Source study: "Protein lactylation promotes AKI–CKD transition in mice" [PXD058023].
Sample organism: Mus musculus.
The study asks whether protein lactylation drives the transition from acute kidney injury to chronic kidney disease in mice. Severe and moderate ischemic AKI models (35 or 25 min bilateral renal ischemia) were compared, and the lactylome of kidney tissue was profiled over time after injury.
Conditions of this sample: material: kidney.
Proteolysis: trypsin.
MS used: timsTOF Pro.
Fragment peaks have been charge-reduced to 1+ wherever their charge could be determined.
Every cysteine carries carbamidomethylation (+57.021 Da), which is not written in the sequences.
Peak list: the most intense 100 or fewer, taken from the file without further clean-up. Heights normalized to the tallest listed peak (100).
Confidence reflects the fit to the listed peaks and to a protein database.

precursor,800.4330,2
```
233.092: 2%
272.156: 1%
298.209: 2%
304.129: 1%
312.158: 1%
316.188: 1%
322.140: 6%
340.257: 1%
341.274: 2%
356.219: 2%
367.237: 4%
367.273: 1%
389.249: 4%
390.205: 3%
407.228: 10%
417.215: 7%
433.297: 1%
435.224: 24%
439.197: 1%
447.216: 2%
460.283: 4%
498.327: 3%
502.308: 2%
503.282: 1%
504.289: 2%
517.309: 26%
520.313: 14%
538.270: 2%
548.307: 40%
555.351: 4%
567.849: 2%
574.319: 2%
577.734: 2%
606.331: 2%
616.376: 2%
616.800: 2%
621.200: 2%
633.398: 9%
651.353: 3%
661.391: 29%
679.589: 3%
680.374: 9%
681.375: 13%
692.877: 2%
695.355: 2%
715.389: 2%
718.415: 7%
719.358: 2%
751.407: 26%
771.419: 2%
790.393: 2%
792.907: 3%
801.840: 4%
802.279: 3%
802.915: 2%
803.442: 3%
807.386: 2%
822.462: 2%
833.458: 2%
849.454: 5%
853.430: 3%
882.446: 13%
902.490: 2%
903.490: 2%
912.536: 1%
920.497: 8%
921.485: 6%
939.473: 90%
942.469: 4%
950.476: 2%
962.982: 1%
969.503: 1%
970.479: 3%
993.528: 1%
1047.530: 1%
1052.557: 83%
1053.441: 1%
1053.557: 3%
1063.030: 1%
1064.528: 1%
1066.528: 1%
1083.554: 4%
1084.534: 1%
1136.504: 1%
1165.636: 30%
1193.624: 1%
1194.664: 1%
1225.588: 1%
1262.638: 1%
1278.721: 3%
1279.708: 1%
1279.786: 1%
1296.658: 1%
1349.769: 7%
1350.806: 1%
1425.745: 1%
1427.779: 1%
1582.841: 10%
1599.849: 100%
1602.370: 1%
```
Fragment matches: y2 at 389.249; y3 at 460.283; y4 at 517.309; y5 at 680.374; y6 at 751.407; y7 at 882.446; y8 at 939.473; y9 at 1052.557; y10 at 1165.636; y11 at 1278.721; y12 at 1349.769; b3 at 322.140; b4 at 435.224; b5 at 548.307; b6 at 661.391; b7 at 718.415; b8 at 849.454; b9 at 920.497; b10 at 1083.554; b13 at 1425.745; b2-H2O at 233.092; b3-H2O at 304.129; b4-H2O at 417.215; b9-H2O at 902.490; a4 at 407.228; a5 at 520.313; a6 at 633.398; precursor at 1599.849; internal-LII at 340.257; b9-H2O+i at 903.490; y9+i at 1053.557
Ranking:
* YSALIIGMAYGAK(+86.04)R [0.90]
PTMs: hydroxyisobutyrylation on K13; Precursor error: +1.5 ppm; Intensity explained: 79%; Backbone bonds with an ion: 12 of 13; From protein: ATP synthase F(0) complex subunit e, mitochondrial (Atp5me, Q06185); Protein's organism: Mus musculus